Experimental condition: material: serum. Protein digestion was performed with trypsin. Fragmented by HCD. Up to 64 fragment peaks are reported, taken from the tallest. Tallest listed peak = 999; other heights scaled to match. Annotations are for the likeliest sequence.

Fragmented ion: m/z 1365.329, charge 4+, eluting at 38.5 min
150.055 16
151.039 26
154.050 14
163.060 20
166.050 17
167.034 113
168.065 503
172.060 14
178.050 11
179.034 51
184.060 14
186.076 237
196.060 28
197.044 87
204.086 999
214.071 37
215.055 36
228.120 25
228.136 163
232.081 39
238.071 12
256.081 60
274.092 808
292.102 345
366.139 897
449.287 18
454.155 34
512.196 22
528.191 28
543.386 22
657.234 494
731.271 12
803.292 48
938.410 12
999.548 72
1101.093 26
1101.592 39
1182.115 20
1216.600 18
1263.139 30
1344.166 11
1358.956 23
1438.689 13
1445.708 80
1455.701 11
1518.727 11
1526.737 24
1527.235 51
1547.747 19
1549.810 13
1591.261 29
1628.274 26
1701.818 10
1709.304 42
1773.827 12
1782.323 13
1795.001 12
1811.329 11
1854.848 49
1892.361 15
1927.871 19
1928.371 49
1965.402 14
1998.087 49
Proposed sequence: unassigned
Precursor neutral mass: 5457.287 Da